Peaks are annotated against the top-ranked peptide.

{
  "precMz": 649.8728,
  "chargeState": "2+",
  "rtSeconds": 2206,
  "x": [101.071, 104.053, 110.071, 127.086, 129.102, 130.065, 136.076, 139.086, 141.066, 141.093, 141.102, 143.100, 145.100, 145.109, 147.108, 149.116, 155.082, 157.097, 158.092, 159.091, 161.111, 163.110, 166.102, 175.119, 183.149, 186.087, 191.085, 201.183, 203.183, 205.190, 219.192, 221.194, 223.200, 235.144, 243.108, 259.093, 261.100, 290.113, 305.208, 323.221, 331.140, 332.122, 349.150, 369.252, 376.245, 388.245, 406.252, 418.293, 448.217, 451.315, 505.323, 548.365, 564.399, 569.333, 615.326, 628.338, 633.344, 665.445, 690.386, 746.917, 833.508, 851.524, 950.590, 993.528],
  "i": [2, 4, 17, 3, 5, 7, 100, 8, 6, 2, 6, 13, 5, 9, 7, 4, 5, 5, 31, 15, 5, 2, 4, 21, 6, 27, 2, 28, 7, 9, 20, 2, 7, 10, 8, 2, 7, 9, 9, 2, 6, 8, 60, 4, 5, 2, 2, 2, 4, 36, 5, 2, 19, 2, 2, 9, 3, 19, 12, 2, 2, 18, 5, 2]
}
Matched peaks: 136.076 -> immonium Y, 158.092 -> a2, 159.091 -> immonium W, 186.087 -> b2, 305.208 -> tag ion, 331.140 -> b3-H2O, 332.122 -> b3-NH3, 349.150 -> b3, 448.217 -> b4, 451.315 -> y1, 564.399 -> y2, 665.445 -> y3, 833.508 -> y4-H2O, 851.524 -> y4, 950.590 -> y5
Candidate sequences:
1. NAYVWTLK[iTRAQ8plex], confident, 99%
Modifications: an iTRAQ 8-plex tag on K8 | Elemental formula: C55[13C]7H95N14[15N]O15 | Calculated monoisotopic mass: 1297.7337 Da | Error: -2.1 ppm | Bonds covered: 6 of 7 | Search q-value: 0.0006 | Measured neutral mass: 1297.731 Da

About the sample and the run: Enzymatic digestion was performed using trypsin. Instrument of acquisition: Q Exactive.